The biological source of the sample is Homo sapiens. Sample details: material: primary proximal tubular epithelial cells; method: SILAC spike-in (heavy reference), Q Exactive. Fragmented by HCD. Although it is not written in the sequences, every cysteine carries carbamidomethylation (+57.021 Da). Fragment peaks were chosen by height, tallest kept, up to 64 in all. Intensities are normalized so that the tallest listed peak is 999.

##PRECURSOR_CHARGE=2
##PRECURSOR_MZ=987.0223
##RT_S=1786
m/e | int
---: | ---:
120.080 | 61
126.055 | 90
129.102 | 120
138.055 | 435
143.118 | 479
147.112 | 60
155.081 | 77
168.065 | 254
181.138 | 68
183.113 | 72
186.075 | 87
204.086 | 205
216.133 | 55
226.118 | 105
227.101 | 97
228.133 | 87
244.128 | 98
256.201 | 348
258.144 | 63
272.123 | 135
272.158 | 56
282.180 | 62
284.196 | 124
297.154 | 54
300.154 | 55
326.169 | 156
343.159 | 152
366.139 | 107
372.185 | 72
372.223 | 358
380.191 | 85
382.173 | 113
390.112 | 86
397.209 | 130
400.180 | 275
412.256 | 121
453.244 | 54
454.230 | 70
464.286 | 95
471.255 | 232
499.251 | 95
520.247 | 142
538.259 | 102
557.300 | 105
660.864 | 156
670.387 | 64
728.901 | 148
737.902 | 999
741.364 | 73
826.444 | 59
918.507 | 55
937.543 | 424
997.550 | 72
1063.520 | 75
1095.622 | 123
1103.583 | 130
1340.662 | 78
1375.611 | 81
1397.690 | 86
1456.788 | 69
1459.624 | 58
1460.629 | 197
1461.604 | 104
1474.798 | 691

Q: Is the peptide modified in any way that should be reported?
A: No modification to report.

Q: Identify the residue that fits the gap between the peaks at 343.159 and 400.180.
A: The gap comes to 57.021. The residue that fits is glycine (G), residue mass 57.021.

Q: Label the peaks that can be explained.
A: 129.102 (y1-H2O), 147.112 (y1), 155.081 (internal PG), 226.118 (internal PQ), 228.133 (internal GVA), 244.128 (a3), 258.144 (y3-NH3), 272.123 (b3), 284.196 (internal GLI), 343.159 (b4), 372.185 (a5), 372.223 (y4), 380.191 (internal PGPQ), 382.173 (b5-H2O), 400.180 (b5), 412.256 (internal LIGQ), 471.255 (a6), 499.251 (b6), 538.259 (internal PGPQGT), 557.300 (y6), 660.864 (y14²⁺), 670.387 (y7), 728.901 (y16-H2O²⁺), 737.902 (y16²⁺), 937.543 (y10), 1095.622 (y12), 1456.788 (y16-H2O), 1474.798 (y16)

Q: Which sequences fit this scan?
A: DGVAGVPGPQGTPGLIGQPGAK
Conf.: 99%

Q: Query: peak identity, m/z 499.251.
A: The peak at m/z 499.251 comes from b6, that is, the first 6 residues (DGVAGV), charge 1+.